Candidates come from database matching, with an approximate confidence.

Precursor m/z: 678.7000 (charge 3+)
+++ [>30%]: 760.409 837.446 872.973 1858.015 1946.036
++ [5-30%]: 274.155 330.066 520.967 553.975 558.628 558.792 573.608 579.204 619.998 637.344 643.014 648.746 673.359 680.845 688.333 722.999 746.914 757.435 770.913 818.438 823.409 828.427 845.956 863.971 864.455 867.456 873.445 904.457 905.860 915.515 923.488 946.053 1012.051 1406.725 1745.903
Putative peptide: VADALTKAVGHLDDLPGALSA (45%); else something unlisted (55%)
Measured neutral mass: 2033.078 Da
Annotated peaks: 637.344 -> b13-H2O++ | 760.409 -> b15++ | 837.446 -> b17++ | 864.455 -> b18-NH3++ | 872.973 -> b18++ | 923.488 -> y19-H2O++ | 1406.725 -> b14 | 1858.015 -> b19

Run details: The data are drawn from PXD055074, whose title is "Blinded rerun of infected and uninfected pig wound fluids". Sample: Sus scrofa domesticus. Sample details: material: wound fluid from dressing; time: 24 hours post infection (day 1); extract: endogenous peptides (30 kDa filtrate). The proteins underwent trypsin digestion. The instrument was timsTOF HT.